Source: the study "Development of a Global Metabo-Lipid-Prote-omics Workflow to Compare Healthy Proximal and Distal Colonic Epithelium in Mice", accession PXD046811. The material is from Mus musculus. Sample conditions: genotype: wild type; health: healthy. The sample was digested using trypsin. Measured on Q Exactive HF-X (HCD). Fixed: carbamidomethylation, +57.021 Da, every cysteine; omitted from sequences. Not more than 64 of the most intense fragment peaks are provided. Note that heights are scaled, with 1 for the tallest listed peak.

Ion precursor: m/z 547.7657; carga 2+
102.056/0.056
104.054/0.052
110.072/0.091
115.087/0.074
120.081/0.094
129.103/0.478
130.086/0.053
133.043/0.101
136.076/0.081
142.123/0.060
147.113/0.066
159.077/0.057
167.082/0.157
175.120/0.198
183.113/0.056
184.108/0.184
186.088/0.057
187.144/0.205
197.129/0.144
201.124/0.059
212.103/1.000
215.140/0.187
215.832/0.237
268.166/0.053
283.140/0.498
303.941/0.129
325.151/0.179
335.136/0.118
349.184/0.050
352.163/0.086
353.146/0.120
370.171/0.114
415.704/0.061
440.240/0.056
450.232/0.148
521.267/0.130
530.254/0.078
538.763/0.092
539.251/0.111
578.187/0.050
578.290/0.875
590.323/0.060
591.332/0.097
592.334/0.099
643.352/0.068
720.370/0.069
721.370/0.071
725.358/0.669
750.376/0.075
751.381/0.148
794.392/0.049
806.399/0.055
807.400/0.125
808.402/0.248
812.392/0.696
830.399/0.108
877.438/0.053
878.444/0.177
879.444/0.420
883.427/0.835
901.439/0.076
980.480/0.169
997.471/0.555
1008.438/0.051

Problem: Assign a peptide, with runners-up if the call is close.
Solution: PNASFGATSSR [0.99]

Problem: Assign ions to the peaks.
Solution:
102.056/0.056 [?]
104.054/0.052 [?]
110.072/0.091 [?]
115.087/0.074 [?]
120.081/0.094 [imm(F)]
129.103/0.478 [?]
130.086/0.053 [?]
133.043/0.101 [?]
136.076/0.081 [?]
142.123/0.060 [?]
147.113/0.066 [?]
159.077/0.057 [int(AS)]
167.082/0.157 [?]
175.120/0.198 [y1]
183.113/0.056 [?]
184.108/0.184 [a2]
186.088/0.057 [int(NA)]
187.144/0.205 [?]
197.129/0.144 [?]
201.124/0.059 [?]
212.103/1.000 [b2]
215.140/0.187 [?]
215.832/0.237 [?]
268.166/0.053 [?]
283.140/0.498 [b3]
303.941/0.129 [?]
325.151/0.179 [?]
335.136/0.118 [?]
349.184/0.050 [y3]
352.163/0.086 [b4-H2O]
353.146/0.120 [b4-NH3]
370.171/0.114 [b4]
415.704/0.061 [?]
440.240/0.056 [?]
450.232/0.148 [y4]
521.267/0.130 [y5]
530.254/0.078 [?]
538.763/0.092 [precursor-H2O(2+)]
539.251/0.111 [precursor-NH3(2+)]
578.187/0.050 [?]
578.290/0.875 [y6]
590.323/0.060 [?]
591.332/0.097 [?]
592.334/0.099 [?]
643.352/0.068 [?]
720.370/0.069 [?]
721.370/0.071 [?]
725.358/0.669 [y7]
750.376/0.075 [?]
751.381/0.148 [?]
794.392/0.049 [?]
806.399/0.055 [?]
807.400/0.125 [?]
808.402/0.248 [?]
812.392/0.696 [y8]
830.399/0.108 [?]
877.438/0.053 [?]
878.444/0.177 [?]
879.444/0.420 [?]
883.427/0.835 [y9]
901.439/0.076 [?]
980.480/0.169 [?]
997.471/0.555 [y10]
1008.438/0.051 [?]

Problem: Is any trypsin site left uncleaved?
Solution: No site was missed.

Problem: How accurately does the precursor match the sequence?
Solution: m/z (calc) = 547.7649; error = +1.5 ppm.